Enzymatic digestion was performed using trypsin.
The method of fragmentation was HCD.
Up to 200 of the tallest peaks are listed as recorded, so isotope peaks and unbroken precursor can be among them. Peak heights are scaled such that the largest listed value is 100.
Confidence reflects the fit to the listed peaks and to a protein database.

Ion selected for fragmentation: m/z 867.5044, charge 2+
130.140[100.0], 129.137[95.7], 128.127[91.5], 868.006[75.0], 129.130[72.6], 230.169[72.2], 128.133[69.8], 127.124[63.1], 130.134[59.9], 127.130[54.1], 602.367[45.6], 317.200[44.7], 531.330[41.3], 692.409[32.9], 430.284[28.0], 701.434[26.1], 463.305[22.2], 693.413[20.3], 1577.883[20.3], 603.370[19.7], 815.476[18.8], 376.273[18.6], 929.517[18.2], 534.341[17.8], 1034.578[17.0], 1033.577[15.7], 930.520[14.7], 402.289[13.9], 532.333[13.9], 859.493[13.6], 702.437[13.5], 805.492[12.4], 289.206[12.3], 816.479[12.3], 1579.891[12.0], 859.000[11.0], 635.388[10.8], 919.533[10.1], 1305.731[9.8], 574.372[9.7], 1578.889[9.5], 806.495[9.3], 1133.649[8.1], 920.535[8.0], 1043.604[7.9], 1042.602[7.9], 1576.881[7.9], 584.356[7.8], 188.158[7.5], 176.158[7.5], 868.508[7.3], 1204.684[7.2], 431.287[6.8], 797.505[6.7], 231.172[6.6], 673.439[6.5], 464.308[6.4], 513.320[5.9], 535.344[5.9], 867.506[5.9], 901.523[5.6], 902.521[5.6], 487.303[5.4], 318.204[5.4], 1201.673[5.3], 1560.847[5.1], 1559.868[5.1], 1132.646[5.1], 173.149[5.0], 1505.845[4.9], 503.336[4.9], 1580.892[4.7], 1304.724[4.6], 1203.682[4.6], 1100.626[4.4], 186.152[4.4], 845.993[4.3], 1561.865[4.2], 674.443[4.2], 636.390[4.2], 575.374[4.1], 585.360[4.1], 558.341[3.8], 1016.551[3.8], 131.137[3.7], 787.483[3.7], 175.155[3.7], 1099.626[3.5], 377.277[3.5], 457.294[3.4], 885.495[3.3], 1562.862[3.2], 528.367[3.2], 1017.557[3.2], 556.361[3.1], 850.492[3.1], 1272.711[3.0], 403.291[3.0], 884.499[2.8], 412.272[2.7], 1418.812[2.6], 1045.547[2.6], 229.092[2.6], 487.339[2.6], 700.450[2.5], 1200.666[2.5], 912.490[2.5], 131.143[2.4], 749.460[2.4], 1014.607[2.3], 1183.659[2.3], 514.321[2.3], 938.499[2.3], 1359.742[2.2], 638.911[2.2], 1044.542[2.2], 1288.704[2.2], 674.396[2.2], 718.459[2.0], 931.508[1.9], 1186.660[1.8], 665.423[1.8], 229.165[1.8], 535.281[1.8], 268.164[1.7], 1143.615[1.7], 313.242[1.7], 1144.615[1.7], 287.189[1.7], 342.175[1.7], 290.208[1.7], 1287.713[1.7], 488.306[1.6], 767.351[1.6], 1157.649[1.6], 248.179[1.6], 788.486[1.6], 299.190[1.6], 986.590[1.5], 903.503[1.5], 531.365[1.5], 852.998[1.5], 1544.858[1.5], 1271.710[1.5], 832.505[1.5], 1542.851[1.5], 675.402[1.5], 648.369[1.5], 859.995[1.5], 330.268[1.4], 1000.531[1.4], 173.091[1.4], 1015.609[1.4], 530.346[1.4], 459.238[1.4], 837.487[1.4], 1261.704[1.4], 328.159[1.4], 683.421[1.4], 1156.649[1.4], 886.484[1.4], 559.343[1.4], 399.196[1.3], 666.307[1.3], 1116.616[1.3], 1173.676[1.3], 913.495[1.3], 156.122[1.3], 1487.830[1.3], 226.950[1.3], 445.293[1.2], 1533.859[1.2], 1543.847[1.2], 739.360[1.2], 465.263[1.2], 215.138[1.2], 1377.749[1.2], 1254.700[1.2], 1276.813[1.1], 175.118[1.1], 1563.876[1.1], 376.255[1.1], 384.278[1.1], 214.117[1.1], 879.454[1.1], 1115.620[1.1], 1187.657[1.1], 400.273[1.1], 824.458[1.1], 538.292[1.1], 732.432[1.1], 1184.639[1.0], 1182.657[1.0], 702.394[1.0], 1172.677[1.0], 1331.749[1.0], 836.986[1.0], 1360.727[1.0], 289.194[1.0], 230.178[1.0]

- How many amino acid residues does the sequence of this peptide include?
  Length: 13 residues.

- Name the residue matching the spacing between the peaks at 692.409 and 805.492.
  Taking the difference yields 113.083, in agreement with leucine or isoleucine (L/I), residue mass 113.084.

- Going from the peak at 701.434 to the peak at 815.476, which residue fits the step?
  A difference of 114.042 is observed; it matches asparagine (N), residue mass 114.043.

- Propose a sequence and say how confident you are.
  [+229.1629]-SITAVNNLGTASK[+229.1629] (prob. 99%)

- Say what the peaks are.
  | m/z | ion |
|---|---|
| 130.14 | tag reporter |
| 129.14 | tag reporter |
| 128.13 | tag reporter |
| 129.13 | tag reporter |
| 230.17 | whole tag |
| 128.13 | tag reporter |
| 127.12 | tag reporter |
| 130.13 | tag reporter |
| 127.13 | tag reporter |
| 602.37 | b4 |
| 317.20 | b1 |
| 531.33 | b3 |
| 692.41 | y5 |
| 430.28 | b2 |
| 701.43 | b5 |
| 463.31 | y2 |
| 693.41 | y5 13C |
| 603.37 | b4 13C |
| 815.48 | b6 |
| 376.27 | y1 |
| 929.52 | b7 |
| 534.34 | y3 |
| 1034.58 | y8 13C |
| 1033.58 | y8 |
| 930.52 | b7 13C |
| 402.29 | a2 |
| 532.33 | b3 13C |
| 702.44 | b5 13C |
| 805.49 | y6 |
| 289.21 | a1 |
| 816.48 | b6 13C |
| 859.00 | precursor-NH3(2+) |
| 635.39 | y4 |
| 919.53 | y7 |
| 574.37 | a4 |
| 806.50 | y6 13C |
| 920.54 | y7 13C |
| 1043.60 | b8 13C |
| 1042.60 | b8 |
| 584.36 | b4-H2O |
| 431.29 | b2 13C |
| 231.17 | whole tag 13C |
| 673.44 | a5 |
| 464.31 | y2 13C |
| 513.32 | b3-H2O |
| 535.34 | y3 13C |
| 867.51 | precursor(2+) |
| 901.52 | y7-H2O |
| 902.52 | y7-H2O 13C |
| 318.20 | b1 13C |
| 1132.65 | y9 |
| 503.34 | a3 |
| 1304.72 | y11 |
| 1203.68 | y10 |
| 1100.63 | b9 13C |
| 674.44 | a5 13C |
| 636.39 | y4 13C |
| 575.37 | a4 13C |
| 585.36 | b4-H2O 13C |
| 1016.55 | y8-NH3 |
| 131.14 | tag reporter |
| 787.48 | y6-H2O |
| 1099.63 | b9 |
| 377.28 | y1 13C |
| 1017.56 | y8-NH3 13C |
| 403.29 | a2 13C |
| 412.27 | b2-H2O |
| 229.09 | internal-NN |
| 1200.67 | b10 |
| 912.49 | b7-NH3 |
| 131.14 | tag reporter |
| 1014.61 | a8 |
| 514.32 | b3-H2O 13C |
| 674.40 | y5-H2O |
| 1186.66 | y10-NH3 |
| 342.18 | internal-NNL |
| 290.21 | a1 13C |
| 1287.71 | y11-NH3 |
| 788.49 | y6-H2O 13C |
| 1271.71 | b11 |
| 675.40 | y5-H2O 13C |
| 173.09 | internal-TA |
| 1015.61 | a8 13C |
| 328.16 | internal-VNN |
| 683.42 | b5-H2O |
| 399.20 | internal-AVNN |
| 1116.62 | y9-NH3 13C |
| 1173.68 | a10 13C |
| 913.50 | b7-NH3 13C |
| 445.29 | y2-H2O |
| 215.14 | internal-IT |
| 214.12 | internal-VN |
| 1115.62 | y9-NH3 |
| 1187.66 | y10-NH3 13C |
| 1182.66 | b10-H2O |
| 1172.68 | a10 |